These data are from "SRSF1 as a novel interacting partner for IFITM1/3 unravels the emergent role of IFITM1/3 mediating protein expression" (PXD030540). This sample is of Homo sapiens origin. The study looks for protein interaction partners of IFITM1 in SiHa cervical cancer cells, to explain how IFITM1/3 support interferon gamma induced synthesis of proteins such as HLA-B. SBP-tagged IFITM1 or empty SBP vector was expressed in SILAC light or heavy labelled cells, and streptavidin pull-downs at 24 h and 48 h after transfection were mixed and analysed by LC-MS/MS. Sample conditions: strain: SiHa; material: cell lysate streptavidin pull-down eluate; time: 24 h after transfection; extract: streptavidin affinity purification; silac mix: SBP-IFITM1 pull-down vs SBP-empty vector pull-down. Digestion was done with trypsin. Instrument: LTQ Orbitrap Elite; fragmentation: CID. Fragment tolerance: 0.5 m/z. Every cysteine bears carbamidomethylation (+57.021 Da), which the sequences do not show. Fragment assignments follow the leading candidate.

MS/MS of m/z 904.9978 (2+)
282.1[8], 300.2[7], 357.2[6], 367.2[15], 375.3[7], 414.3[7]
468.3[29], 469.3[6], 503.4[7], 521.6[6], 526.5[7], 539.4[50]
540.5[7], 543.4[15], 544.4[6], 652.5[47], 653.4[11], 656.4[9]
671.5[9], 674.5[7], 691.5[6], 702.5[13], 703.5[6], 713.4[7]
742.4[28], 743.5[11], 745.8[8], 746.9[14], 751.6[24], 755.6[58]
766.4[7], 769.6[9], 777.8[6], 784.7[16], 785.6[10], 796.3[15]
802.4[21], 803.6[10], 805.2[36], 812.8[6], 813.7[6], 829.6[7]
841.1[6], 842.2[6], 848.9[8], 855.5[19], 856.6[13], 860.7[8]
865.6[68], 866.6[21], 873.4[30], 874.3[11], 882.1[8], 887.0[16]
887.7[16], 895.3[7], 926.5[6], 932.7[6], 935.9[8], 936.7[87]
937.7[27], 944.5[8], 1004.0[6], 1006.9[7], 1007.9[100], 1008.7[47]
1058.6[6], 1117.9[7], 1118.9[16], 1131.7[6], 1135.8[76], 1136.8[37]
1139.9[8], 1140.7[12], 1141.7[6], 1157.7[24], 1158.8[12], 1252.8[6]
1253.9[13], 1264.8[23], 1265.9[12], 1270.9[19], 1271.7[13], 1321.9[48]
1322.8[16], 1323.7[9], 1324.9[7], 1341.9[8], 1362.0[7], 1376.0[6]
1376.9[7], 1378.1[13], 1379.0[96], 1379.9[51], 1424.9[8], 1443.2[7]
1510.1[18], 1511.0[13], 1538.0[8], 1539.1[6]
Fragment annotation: 300.2 b(3); 367.2 y(3); 468.3 y(4); 469.3 y(4) isotope; 521.6 y(5)-18; 539.4 y(5); 540.5 y(5) isotope; 652.5 y(6); 653.4 y(6) isotope; 656.4 b(7)-18; 674.5 b(7); 751.6 y(7); 755.6 y(15)^2; 802.4 b(8); 803.6 b(8) isotope; 805.2 y(16)^2; 855.5 b(9)-18; 856.6 b(9)-18 isotope; 865.6 y(8); 866.6 y(8) isotope; 873.4 b(9); 874.3 b(9) isotope; 926.5 b(10)-18; 936.7 y(9); 937.7 y(9) isotope; 944.5 b(10); 1007.9 y(10); 1008.7 y(10) isotope; 1058.6 b(11); 1117.9 y(11)-18; 1135.8 y(11); 1136.8 y(11) isotope; 1140.7 b(12)-17; 1141.7 b(12)-17 isotope; 1157.7 b(12); 1158.8 b(12) isotope; 1252.8 b(13)-18; 1264.8 y(12); 1265.9 y(12) isotope; 1270.9 b(13); 1271.7 b(13) isotope; 1321.9 y(13); 1322.8 y(13) isotope; 1341.9 b(14); 1362.0 y(14)-17; 1379.0 y(14); 1379.9 y(14) isotope; 1424.9 b(15)-18; 1510.1 y(15); 1511.0 y(15) isotope; 1538.0 b(16)-18; 1539.1 b(16)-18 isotope
Rank 1: ISVMGGEQAANVLATITK(+6.02)
ID confidence: 99%
Other contenders: none
Modifications: a heavy SILAC label on K18
Molecular formula: C71[13C]6H135N21O26S
Share of listed intensity explained: 75%
Bonds covered: 14 of 17
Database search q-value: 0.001
Organism: Homo sapiens